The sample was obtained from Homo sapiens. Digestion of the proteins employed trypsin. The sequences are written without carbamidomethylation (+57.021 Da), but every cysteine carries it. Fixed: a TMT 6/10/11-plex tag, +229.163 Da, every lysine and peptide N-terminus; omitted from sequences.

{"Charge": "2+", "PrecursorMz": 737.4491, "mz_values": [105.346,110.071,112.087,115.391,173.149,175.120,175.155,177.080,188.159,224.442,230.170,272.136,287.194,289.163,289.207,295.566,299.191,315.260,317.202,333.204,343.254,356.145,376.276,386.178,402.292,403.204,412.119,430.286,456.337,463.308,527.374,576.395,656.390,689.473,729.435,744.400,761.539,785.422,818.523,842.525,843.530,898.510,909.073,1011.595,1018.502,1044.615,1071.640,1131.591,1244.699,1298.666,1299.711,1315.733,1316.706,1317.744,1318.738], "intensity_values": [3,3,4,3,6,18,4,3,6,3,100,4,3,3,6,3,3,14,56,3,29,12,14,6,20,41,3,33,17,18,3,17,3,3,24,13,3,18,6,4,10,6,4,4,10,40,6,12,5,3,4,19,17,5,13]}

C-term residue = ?
K (lysine).

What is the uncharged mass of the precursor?
The m/z less the proton mass (1.00728), all multiplied by 2, is 1472.884 Da.

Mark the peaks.
y1 +K (376.276), y2 +S (463.308), y3 +L (576.395), y4 +I (689.473), y5 +E (818.523), y7 +PE (1044.615), b1 +S (317.202), b2 +L (430.286), b4 +PE (656.390), b5 +E (785.422), b6 +I (898.510), b7 +L (1011.595), a1 (289.207), a2 (402.292), internal-PEE (356.145), intact tag (230.170)

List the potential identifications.
SLPEEILSK
Confidence in the match: 99%

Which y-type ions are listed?
y1, y2, y3, y4, y5 and y7.